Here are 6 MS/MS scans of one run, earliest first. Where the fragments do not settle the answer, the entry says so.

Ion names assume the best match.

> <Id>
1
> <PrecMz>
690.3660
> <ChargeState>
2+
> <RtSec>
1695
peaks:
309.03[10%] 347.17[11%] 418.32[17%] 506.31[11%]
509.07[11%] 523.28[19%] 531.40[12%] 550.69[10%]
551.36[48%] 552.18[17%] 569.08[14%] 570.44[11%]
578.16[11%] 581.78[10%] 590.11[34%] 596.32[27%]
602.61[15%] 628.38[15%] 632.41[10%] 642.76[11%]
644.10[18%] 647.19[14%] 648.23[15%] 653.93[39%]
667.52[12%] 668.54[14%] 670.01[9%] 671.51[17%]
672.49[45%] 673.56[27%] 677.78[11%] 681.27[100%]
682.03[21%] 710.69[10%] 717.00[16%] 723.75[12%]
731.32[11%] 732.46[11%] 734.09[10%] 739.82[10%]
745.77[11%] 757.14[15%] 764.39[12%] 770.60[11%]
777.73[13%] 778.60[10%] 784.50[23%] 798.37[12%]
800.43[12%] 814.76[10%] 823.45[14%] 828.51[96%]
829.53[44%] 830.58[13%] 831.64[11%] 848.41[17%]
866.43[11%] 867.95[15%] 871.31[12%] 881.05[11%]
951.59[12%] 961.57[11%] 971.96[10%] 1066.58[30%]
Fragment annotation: 596.32 -> y5 | 823.45 -> y7 +NL | 951.59 -> y8 +Q | 1066.58 -> y9 +D | 590.11 -> y10++ +I | 671.51 -> b6 | 784.50 -> b7 +L | 681.27 -> precursor-H2O++
Peptide call: SLIDQNLSFSQK
Reliability: very strong, 99%
Taxon: Mesomycoplasma hyopneumoniae

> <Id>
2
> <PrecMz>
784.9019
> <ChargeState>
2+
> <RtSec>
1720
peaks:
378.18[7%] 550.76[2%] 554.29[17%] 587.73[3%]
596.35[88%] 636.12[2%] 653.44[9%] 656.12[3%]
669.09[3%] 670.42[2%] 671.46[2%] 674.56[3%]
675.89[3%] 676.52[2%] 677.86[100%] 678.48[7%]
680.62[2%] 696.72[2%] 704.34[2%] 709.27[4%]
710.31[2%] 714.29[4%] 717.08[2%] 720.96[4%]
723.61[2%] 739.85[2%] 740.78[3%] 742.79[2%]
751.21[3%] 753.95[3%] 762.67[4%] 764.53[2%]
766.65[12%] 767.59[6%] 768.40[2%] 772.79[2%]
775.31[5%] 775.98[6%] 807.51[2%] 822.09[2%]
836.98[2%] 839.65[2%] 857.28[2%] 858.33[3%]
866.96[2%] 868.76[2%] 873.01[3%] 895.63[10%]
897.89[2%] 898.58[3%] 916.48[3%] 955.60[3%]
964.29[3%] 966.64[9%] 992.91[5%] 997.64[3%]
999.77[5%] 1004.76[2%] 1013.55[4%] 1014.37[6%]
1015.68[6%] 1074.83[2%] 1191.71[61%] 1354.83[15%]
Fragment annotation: 554.29 -> y4 | 653.44 -> y5 +V | 766.65 -> y6 +L | 895.63 -> y7 +E | 966.64 -> y8 +A | 1191.71 -> y10 +PQ | 596.35 -> y10++ | 1354.83 -> y11 +Y | 677.86 -> y11++ | 378.18 -> b3 +TIY | 674.56 -> b6 +PQA | 916.48 -> b8 +EL | 1015.68 -> b9 +V | 898.58 -> b8-H2O | 997.64 -> b9-H2O | 767.59 -> y6 isotope
Peptide call: TIYPQAELVTYDR
Reliability: very strong, 99%
Taxon: Mesomycoplasma hyopneumoniae

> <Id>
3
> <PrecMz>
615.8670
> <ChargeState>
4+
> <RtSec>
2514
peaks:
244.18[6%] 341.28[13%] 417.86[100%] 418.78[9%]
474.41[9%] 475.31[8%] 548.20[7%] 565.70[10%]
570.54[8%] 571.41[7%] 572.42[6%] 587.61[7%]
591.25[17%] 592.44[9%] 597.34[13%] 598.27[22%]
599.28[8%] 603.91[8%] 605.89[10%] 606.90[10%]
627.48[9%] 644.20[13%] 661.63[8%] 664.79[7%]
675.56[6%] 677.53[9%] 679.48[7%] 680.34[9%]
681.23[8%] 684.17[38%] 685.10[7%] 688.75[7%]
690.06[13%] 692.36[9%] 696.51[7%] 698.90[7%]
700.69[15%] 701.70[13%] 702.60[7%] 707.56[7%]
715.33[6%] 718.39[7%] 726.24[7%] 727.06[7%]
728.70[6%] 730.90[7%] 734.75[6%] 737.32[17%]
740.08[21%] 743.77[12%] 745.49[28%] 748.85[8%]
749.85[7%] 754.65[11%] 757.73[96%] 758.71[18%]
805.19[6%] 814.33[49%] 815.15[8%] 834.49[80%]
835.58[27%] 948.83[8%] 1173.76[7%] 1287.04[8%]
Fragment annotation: 244.18 -> y2 +PK | 680.34 -> y6 | 737.32 -> y7 +G | 834.49 -> y8 +P | 417.86 -> y8++ | 474.41 -> y9++ +L | 734.75 -> y13++ | 707.56 -> y19+++ | 745.49 -> y20+++ +I | 1173.76 -> y21++ +L | 341.28 -> b3 +NLI | 679.48 -> b6 +KPL | 627.48 -> b11++ | 684.17 -> b12++ +I | 757.73 -> b13++ +F | 814.33 -> b14++ +L | 740.08 -> b20+++ | 805.19 -> b14-H2O++ | 835.58 -> y8 isotope
Peptide call: NLIKPLKGEFLIFLPGDAHLPK
Reliability: very strong, 99%
Taxon: Mesomycoplasma hyopneumoniae

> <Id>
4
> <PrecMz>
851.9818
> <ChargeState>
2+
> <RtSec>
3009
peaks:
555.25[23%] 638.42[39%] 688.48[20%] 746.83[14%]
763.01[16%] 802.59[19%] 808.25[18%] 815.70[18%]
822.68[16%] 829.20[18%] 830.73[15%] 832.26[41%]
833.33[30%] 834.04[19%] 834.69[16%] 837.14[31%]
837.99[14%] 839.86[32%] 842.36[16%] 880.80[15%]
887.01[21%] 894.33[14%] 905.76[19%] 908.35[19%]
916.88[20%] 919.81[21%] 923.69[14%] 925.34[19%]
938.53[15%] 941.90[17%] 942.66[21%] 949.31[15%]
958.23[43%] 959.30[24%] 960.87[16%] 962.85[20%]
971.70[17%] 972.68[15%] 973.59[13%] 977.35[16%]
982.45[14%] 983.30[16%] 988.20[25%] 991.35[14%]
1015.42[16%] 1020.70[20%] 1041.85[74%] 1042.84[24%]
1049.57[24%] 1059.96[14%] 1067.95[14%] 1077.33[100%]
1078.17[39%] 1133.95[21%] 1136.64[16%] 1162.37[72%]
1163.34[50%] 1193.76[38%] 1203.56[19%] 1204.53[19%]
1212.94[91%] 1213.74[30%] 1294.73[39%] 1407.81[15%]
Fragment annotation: 688.48 -> y6 | 1049.57 -> y9 +FVD | 1136.64 -> y10 +S | 1193.76 -> y11 +G | 1294.73 -> y12 +T | 1407.81 -> y13 +I | 802.59 -> y15++ +PV | 1015.42 -> b10
Peptide call: VPVITGSFVDLSVELK
Reliability: strong, 90%
Taxon: Mesomycoplasma hyopneumoniae

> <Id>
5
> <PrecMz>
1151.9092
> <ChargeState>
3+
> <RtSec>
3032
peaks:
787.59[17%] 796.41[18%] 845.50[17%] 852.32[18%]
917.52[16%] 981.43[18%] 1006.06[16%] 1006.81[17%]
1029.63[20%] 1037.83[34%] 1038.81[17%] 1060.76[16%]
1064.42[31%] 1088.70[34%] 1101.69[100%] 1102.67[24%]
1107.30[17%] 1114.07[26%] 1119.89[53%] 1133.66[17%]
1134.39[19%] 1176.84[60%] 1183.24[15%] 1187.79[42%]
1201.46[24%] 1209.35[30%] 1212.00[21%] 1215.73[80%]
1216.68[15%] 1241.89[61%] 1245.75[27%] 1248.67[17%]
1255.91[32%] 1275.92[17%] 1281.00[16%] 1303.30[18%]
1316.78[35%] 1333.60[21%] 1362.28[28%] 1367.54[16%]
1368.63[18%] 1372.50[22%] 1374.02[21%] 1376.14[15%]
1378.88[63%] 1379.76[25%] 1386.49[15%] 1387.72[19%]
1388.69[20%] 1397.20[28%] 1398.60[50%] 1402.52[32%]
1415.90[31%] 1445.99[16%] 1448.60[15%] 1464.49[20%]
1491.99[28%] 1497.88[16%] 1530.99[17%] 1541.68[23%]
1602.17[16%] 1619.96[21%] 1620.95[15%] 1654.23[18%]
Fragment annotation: 1101.69 -> y10 | 1215.73 -> y11 +N | 1378.88 -> y12 +Y | 1491.99 -> y13 +L | 1134.39 -> y19++ | 1654.23 -> y28++ | 845.50 -> b7 | 1088.70 -> b9 +NE | 1187.79 -> b10 +V | 1316.78 -> b11 +E | 1102.67 -> y10 isotope | 1216.68 -> y11 isotope | 1379.76 -> y12 isotope
Peptide call: FDQLRGQNEVEKFLEELYNPTQTSQSPQK
Reliability: weak, 50%
Other possibilities: FDQLRGQNEVEKFLEQLYNPTQTSQSPQK as its M+1 isotope [weak, 50%]

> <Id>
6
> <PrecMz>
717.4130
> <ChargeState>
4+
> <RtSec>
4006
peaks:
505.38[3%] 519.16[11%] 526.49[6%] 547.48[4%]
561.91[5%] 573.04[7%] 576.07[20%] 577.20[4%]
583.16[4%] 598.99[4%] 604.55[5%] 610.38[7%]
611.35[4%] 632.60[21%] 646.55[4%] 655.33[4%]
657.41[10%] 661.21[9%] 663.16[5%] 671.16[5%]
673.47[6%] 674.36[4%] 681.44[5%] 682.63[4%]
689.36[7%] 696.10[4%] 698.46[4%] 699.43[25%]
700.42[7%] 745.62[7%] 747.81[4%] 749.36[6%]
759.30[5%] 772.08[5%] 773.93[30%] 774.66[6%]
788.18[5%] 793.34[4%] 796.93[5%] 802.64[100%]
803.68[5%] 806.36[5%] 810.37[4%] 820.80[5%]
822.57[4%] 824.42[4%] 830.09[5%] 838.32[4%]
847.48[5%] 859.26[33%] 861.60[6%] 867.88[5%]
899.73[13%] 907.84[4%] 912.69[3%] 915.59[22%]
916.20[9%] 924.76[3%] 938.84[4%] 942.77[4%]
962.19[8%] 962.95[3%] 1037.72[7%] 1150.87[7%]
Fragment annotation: 773.93 -> y14++ | 802.64 -> y15++ +G | 859.26 -> y16++ +I | 915.59 -> y17++ +I | 899.73 -> y25+++ | 583.16 -> b6 | 1037.72 -> b10 | 519.16 -> b10++ | 576.07 -> b11++ +I | 632.60 -> b12++ +I | 661.21 -> b13++ +G
Peptide call: AVDPSIKNVIIIGGGYIGIELLEAFHK
Reliability: strong, 90%
Taxon: Mesomycoplasma hyopneumoniae

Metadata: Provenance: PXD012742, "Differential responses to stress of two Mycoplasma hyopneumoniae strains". Species listed for the study: Mesomycoplasma hyopneumoniae J and Mesomycoplasma hyopneumoniae 7448. Protein extracts TCA-acetone precipitated, urea solubilised, reduced, alkylated, trypsin digested, HLB desalted; nanoLC on PepMap C18 with Orbitrap Elite data-dependent top-15 MS/MS, two technical replicates per biological replicate. Recorded for this sample: strain: 7448; treatment: control (no stress). Digestion protease: trypsin. Tandem mass spectra were obtained on LTQ Orbitrap Elite by means of CID fragmentation. Fragment masses are of low resolution, good to about 0.5 m/z.